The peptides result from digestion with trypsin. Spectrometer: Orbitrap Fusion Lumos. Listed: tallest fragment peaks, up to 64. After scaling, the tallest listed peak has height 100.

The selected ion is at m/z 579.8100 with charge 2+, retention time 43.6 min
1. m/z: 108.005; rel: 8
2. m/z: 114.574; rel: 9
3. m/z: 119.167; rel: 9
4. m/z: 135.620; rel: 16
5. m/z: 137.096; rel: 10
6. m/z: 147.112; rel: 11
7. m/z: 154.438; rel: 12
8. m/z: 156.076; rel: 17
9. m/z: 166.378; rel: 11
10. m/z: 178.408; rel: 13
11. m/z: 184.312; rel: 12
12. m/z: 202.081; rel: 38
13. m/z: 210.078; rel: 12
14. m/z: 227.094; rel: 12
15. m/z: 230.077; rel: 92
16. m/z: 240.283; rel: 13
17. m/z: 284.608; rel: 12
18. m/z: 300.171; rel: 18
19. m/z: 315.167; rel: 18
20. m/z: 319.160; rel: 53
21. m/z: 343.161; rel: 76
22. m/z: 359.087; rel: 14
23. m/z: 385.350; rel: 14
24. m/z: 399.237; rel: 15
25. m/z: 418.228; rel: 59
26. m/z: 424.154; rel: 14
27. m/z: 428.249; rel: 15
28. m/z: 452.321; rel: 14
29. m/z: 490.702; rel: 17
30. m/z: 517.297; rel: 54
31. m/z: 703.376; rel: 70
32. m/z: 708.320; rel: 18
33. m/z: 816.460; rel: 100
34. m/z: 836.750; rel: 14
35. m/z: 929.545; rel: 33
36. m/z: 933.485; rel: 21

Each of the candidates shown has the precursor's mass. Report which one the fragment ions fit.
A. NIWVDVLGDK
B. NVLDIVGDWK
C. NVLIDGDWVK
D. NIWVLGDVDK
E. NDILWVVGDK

Result: E, NDILWVVGDK. Matched b and y ions stand at 2 for A, 1 for B, 1 for C, 1 for D and 9 for E.

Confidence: 99%
Marked peaks:
m/z 816.460: y7
m/z 230.077: b2
m/z 343.161: b3
m/z 703.376: y6
m/z 418.228: y4
m/z 517.297: y5
m/z 319.160: y3
m/z 202.081: a2
m/z 929.545: y8
m/z 300.171: int. LW
m/z 315.167: a3
m/z 399.237: int. LWV
m/z 147.112: y1